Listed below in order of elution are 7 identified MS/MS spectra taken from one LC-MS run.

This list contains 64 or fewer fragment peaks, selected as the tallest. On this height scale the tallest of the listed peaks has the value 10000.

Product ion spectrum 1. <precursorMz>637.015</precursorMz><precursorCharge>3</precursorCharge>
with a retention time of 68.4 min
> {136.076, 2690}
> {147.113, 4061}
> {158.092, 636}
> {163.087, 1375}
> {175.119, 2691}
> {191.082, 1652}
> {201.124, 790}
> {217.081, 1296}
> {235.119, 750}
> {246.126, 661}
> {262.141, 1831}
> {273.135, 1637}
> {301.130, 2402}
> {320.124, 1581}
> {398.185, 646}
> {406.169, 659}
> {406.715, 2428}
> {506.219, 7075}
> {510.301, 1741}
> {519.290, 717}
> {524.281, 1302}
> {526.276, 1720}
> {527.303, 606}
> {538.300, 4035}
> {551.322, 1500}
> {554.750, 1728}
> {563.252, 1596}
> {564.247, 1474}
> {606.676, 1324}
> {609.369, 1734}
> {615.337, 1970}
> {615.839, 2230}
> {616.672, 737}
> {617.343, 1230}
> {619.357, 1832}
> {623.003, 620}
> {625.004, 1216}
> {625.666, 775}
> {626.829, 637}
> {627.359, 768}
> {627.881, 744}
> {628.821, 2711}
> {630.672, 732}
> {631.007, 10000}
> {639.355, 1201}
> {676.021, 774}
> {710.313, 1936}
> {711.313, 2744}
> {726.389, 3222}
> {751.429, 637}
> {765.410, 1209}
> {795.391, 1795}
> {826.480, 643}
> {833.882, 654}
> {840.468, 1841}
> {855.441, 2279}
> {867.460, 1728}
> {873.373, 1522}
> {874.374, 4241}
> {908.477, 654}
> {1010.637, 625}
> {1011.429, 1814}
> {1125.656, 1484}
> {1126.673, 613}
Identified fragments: 631.007 [precursor-NH3+++], 726.389 [y6], 175.119 [y1], 406.715 [b6++], 855.441 [y7], 795.391 [b6-NH3], 867.460 [b14++], 526.276 [y4], 765.410 [b12++], 639.355 [y5], 630.672 [precursor-H2O+++], 246.126 [a2], 908.477 [b7-NH3], 626.829 [b10-NH3++], 158.092 [y1-NH3], 527.303 [b8++]
Interpretation: C(cam)LRRPEIKESIFFGR at M+1
Chance of being right: 99%
Next best: none
Share of listed intensity explained: 29% | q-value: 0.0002 | Precursor neutral mass: 1908.023 Da (M+1 peak) | Residues whose order the peaks leave open: C1-E6, I7-K8, F13-G14

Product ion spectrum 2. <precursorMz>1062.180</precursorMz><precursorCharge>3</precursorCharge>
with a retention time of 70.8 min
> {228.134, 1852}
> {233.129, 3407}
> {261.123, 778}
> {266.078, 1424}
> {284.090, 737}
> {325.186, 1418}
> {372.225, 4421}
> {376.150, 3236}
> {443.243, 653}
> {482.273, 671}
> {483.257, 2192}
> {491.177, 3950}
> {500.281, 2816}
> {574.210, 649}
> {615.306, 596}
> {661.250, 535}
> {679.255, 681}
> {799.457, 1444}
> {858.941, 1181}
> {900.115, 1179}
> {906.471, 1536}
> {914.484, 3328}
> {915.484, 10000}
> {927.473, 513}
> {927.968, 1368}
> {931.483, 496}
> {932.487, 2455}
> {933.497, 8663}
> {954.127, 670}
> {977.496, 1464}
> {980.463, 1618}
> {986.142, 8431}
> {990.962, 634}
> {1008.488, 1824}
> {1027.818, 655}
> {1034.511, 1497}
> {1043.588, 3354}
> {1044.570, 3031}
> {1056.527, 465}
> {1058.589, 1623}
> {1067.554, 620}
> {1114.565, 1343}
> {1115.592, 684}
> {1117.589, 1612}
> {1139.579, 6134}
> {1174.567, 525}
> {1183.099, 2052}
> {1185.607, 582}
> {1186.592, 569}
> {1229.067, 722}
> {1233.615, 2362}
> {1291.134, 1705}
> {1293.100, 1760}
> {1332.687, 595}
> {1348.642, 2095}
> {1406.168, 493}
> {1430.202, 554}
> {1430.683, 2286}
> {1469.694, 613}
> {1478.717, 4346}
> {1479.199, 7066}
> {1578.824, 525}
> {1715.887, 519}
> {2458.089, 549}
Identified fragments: 986.142 [y26+++], 1139.579 [y20++], 372.225 [y4], 1478.717 [y26++], 491.177 [internal PYDD], 376.150 [internal PYD], 500.281 [y5], 1233.615 [y22++], 483.257 [y5-NH3], 1348.642 [y24++], 1183.099 [y21++], 228.134 [b2], 1291.134 [y23++], 906.471 [y8], 1034.511 [y18++], 977.496 [y9], 325.186 [b3], 1114.565 [y10], 679.255 [internal PYDDTS], 990.962 [b17-H2O++], 1469.694 [y26-H2O++], 615.306 [y6], 1332.687 [y12], 1185.607 [y11], 1430.202 [y25++], 1578.824 [y14], 1174.567 [y21-NH3++], 1715.887 [y15]
Interpretation: NLPYDDTSPISQHHVFFAHAYKDQPGAK at M+1
Chance of being right: 99%
Next best: none
Share of listed intensity explained: 46% | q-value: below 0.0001 | Precursor neutral mass: 3183.518 Da (M+1 peak) | Residues whose order the peaks leave open: N1-L2, P9-I10, S11-H13, V15-F16, Y21-K22, P25-K28

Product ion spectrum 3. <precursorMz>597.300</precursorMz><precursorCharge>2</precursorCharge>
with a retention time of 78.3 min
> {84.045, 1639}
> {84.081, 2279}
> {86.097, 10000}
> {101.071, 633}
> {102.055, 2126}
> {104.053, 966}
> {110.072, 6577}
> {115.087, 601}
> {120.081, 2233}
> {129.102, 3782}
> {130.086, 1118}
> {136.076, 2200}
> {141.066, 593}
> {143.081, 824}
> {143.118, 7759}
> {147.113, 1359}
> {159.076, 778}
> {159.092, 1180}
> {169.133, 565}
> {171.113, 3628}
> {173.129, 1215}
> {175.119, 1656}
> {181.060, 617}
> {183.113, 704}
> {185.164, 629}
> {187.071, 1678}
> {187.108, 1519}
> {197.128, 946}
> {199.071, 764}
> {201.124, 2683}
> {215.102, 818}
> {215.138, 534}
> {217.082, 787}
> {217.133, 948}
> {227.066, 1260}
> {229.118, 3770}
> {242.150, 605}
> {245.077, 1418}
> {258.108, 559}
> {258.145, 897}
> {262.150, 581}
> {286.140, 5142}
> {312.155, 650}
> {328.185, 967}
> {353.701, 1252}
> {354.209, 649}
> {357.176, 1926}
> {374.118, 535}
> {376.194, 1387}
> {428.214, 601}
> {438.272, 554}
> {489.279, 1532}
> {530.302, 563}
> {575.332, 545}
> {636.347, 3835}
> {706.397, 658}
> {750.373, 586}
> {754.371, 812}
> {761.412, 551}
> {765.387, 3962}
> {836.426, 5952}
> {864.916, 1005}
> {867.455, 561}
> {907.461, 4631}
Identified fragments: 86.097 [imm(L/I)], 143.118 [internal VA-CO], 836.426 [y7], 286.140 [b3], 907.461 [y8], 765.387 [y6], 636.347 [y5], 171.113 [internal VA], 120.081 [imm(F)], 102.055 [imm(E)], 357.176 [b4], 187.071 [b2], 175.119 [y1], 84.045 [imm(E-H2O)], 489.279 [y4], 187.108 [internal DV-CO], 376.194 [y3], 258.145 [a3], 143.081 [internal AA], 215.102 [internal DV], 159.076 [a2], 242.150 [internal VAA], 428.214 [b5], 115.087 [internal AA-CO], 262.150 [y2]
Interpretation: ADVAAEFINSR at M+1
Chance of being right: 99%
Next best: none
Share of listed intensity explained: 58% | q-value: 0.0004 | Precursor neutral mass: 1192.585 Da (M+1 peak) | Residues whose order the peaks leave open: A1-D2

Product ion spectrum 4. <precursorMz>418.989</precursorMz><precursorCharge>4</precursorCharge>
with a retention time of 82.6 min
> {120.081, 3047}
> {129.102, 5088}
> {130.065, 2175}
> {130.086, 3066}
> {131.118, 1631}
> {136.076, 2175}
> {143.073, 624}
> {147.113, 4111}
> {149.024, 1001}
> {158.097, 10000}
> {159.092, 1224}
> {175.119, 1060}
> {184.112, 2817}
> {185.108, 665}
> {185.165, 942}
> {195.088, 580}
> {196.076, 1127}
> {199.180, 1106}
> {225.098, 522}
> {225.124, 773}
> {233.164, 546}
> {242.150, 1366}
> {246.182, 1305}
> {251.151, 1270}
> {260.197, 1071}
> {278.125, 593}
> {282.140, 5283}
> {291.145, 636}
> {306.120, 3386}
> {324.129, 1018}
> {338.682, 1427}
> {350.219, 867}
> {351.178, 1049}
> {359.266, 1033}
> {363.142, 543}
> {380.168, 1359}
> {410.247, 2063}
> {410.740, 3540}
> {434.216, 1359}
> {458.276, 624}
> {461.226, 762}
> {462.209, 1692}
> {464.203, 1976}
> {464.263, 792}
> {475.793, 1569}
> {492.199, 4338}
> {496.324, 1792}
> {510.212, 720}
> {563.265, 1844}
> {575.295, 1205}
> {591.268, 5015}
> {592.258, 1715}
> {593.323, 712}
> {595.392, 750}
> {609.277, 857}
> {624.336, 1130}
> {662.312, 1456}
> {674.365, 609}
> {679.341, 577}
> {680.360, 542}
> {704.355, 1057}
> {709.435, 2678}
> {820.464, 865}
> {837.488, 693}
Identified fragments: 129.102 [y1-H2O], 591.268 [b5-H2O], 492.199 [b4-H2O], 147.113 [y1], 410.740 [y7-NH3++], 306.120 [b3-H2O], 130.086 [y1-NH3], 709.435 [y6], 496.324 [y4], 475.793 [y8++], 246.182 [y2], 159.092 [imm(W)], 704.355 [b6-H2O], 351.178 [internal NVH], 359.266 [y3], 324.129 [b3], 350.219 [internal VHL], 820.464 [y7-NH3], 609.277 [b5], 464.263 [internal NVHL], 595.392 [y5], 510.212 [b4], 837.488 [y7]
Interpretation: EGHWVILQNVHLVK at M+1
Chance of being right: 99%
Next best: none
Share of listed intensity explained: 43% | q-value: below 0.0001 | Precursor neutral mass: 1671.927 Da (M+1 peak) | Residues whose order the peaks leave open: E1-H3

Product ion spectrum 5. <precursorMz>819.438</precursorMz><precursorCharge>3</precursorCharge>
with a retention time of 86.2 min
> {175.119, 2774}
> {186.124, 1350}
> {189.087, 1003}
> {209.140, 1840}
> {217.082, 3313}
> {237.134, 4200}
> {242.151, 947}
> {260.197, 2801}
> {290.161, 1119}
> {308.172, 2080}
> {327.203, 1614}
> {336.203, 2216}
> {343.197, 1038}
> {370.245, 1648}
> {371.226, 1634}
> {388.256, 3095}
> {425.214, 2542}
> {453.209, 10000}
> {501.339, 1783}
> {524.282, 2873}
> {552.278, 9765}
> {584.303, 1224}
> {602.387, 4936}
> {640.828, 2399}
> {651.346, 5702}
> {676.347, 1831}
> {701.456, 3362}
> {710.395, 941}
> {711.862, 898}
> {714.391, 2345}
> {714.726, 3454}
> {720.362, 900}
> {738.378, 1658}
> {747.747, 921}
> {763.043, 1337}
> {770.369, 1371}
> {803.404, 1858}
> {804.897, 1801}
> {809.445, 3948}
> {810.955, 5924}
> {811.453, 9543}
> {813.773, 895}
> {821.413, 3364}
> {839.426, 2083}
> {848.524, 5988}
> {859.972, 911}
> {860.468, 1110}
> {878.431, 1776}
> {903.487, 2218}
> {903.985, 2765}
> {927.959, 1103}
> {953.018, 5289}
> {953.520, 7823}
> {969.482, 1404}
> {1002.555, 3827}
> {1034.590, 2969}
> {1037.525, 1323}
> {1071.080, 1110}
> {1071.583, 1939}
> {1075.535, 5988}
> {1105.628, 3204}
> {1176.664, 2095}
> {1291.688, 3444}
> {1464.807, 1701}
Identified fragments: 453.209 [b4], 552.278 [b5], 953.520 [y17++ 13C], 848.524 [y7], 651.346 [b6], 953.018 [y17++], 602.387 [y5], 237.134 [internal VH], 809.445 [y14++], 1002.555 [y18++], 714.726 [y19+++ 13C], 1291.688 [y11], 821.413 [b8-H2O], 701.456 [y6], 217.082 [b2], 1105.628 [y9], 388.256 [y3], 1034.590 [y8], 524.282 [a5], 260.197 [y2], 903.985 [y16++ 13C], 425.214 [a4], 640.828 [b12++], 714.391 [y19+++], 903.487 [y16++], 336.203 [internal VHV], 1176.664 [y10], 839.426 [b8], 1071.583 [y19++ 13C], 209.140 [internal VH-CO], 676.347 [b13++], 804.897 [b15++], 501.339 [y4], 878.431 [b16++], 738.378 [b7], 370.245 [y3-H2O], 371.226 [y3-NH3], 327.203 [internal PTK], 969.482 [b18-H2O++], 1037.525 [b10], 584.303 [internal PTKDAA], 860.468 [y15++ 13C], 1071.080 [y19++], 927.959 [b17++], 343.197 [internal TIQ], 189.087 [a2], 242.151 [internal IQ], 710.395 [y12++], 859.972 [y15++], 720.362 [b7-H2O], 711.862 [b14++]
Interpretation: SEVHVVSTPTKDAAE(cam)FVTIQLK
Chance of being right: 90%
Next best: none
Share of listed intensity explained: 80% | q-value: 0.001 | Precursor neutral mass: 2455.292 Da | Residues whose order the peaks leave open: S1-E2, P9-T10, L21-K22

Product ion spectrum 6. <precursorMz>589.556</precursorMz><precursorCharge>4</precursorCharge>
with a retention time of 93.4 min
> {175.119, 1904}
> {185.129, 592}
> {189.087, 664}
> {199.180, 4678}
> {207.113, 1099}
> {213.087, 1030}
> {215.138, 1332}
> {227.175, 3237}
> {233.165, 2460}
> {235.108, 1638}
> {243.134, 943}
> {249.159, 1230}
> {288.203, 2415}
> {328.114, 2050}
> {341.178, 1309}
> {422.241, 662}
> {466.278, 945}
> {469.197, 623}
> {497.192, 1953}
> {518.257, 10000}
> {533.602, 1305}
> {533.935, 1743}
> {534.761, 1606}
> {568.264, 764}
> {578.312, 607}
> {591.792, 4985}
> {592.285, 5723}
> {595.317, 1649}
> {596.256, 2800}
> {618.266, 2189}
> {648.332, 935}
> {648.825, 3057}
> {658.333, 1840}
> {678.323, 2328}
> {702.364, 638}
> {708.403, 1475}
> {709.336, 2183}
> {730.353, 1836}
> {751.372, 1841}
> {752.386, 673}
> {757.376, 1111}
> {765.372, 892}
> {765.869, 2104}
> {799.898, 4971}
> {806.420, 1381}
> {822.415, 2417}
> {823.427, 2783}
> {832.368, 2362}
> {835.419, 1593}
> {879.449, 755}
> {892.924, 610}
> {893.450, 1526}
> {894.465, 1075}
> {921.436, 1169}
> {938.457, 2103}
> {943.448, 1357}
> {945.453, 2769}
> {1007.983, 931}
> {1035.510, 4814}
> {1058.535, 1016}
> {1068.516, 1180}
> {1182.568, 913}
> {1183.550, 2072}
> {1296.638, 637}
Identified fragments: 518.257 [y8++], 591.792 [y9++], 1035.510 [y8], 823.427 [y6], 945.453 [b9], 832.368 [b8], 938.457 [y7], 328.114 [internal PDD], 175.119 [y1], 595.317 [y4], 708.403 [y5], 921.436 [y7-NH3], 757.376 [b14-NH3++], 1058.535 [b10], 466.278 [y3], 648.332 [y10++], 1182.568 [y9], 189.087 [b2]
Interpretation: TSGKVEDDLIIFPDDIEYKR at M+2
Chance of being right: 99%
Next best: none
Share of listed intensity explained: 35% | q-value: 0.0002 | Precursor neutral mass: 2354.195 Da (M+2 peak) | Residues whose order the peaks leave open: T1-S2, G3-D8, Y18-K19

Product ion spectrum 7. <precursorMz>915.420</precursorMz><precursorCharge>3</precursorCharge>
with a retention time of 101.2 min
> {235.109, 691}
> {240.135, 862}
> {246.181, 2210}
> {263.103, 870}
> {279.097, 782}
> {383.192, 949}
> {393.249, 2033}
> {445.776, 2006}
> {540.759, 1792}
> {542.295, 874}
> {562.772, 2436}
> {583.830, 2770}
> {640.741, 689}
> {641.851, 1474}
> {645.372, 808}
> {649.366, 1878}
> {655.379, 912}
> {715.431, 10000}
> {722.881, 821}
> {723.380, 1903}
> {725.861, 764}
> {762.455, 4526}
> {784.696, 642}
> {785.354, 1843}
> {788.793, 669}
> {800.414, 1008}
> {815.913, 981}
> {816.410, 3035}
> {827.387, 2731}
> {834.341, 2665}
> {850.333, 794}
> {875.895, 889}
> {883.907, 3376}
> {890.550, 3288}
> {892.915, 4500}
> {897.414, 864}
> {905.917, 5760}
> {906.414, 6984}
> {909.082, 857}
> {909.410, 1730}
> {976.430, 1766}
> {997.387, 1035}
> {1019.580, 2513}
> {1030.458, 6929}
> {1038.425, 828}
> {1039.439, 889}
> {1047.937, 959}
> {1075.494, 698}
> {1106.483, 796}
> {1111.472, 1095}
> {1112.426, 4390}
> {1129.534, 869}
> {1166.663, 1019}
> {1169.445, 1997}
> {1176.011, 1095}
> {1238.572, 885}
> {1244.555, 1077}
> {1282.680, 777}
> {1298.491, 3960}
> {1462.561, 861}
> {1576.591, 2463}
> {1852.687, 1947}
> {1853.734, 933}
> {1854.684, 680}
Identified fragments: 762.455 [y6], 1112.426 [b9], 1298.491 [b11], 890.550 [y7], 816.410 [y13++ 13C], 583.830 [y9++], 827.387 [y20+++], 834.341 [b7], 1019.580 [y8], 1576.591 [b13], 246.181 [y2], 393.249 [y3], 445.776 [y7++], 1169.445 [b10], 1852.687 [b15], 723.380 [y11++ 13C], 649.366 [y5], 909.410 [precursor-NH3+++ 13C], 1111.472 [b18++], 997.387 [b8], 1166.663 [y9], 815.913 [y13++], 263.103 [b2], 909.082 [precursor-NH3+++], 1038.425 [b17-H2O++], 722.881 [y11++], 235.109 [a2], 640.741 [b11-H2O++], 788.793 [b13++]
Interpretation: FDEGRNDYDGEYDFEKIQQFVK at M+2
Chance of being right: 99%
Next best: none
Share of listed intensity explained: 46% | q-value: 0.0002 | Precursor neutral mass: 2743.238 Da (M+2 peak) | Residues whose order the peaks leave open: F1-D2, E3-D7, Y12-D13, V21-K22

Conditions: The sample was taken from Nematostella vectensis. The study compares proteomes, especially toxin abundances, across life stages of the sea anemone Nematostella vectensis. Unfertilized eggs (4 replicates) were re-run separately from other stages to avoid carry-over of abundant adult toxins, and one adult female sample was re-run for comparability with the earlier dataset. Digestion of the proteins employed trypsin. Mass spectrometer: Q Exactive. Fragmentation method: HCD.